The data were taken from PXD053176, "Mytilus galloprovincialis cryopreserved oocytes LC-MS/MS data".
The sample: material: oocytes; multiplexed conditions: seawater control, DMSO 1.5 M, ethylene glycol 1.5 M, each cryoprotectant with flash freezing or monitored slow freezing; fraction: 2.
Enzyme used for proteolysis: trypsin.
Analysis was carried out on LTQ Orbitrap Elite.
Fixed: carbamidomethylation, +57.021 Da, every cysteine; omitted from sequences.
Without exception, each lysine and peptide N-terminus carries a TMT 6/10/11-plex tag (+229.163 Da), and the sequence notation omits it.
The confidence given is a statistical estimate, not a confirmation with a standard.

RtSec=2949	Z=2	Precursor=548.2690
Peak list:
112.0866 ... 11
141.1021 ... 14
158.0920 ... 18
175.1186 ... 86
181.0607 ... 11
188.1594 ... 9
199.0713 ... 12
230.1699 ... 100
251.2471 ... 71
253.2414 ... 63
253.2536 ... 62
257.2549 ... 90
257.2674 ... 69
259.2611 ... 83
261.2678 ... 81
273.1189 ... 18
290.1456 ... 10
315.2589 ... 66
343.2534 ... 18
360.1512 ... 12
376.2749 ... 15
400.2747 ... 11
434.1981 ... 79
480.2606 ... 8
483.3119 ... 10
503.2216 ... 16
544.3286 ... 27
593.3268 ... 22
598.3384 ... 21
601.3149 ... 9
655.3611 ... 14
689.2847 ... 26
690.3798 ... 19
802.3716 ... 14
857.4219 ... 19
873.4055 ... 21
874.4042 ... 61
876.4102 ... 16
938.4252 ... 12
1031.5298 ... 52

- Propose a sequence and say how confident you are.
  IGM(+15.99)DGSDR (confidence 99%)

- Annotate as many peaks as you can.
  - immonium R-NH3, 112.0866
- y1-NH3, 158.0920
- y1, 175.1186
- cleaved tag, 230.1699
- y2-NH3, 273.1189
- y2, 290.1456
- a1, 315.2589
- b1, 343.2534
- y3-NH3, 360.1512
- b2, 400.2747
- y4, 434.1981
- b3-CH4SO, 483.3119
- b4-CH4SO, 598.3384
- b5-CH4SO, 655.3611
- y7-CH4SO, 689.2847
- b7-CH4SO, 857.4219

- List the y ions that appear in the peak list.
  y1, y2 and y4.